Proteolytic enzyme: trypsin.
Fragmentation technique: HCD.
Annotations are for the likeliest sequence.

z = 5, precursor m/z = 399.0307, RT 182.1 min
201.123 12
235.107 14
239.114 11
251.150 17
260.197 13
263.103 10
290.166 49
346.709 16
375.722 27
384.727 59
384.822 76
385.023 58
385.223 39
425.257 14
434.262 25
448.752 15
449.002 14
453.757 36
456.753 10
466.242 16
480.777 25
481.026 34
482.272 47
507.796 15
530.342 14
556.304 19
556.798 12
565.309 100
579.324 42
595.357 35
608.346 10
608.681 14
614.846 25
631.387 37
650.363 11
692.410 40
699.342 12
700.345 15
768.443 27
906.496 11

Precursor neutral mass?
That works out to 1990.117 Da: (m/z − 1.00728) × 5.

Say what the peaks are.
  375.722 y6-18^2
  384.727 y6^2
  384.822 y16^5
  385.023 y16^5 iso1
  385.223 y16^5 iso2
  425.257 y7-18^2
  434.262 y7^2
  466.242 int HTNL
  482.272 int IRPD
  507.796 y8^2
  530.342 y4
  556.304 y9-18^2
  556.798 y9-17^2
  565.309 y9^2
  579.324 int PIRPD
  608.346 y15^3
  608.681 y15^3 iso1
  614.846 y10^2
  631.387 y5
  650.363 b6
  692.410 int PIRPDI
  768.443 y6

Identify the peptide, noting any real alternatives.
1. APIRPDIVN[Deamidated]FVHTNLRK (almost certain, 99%)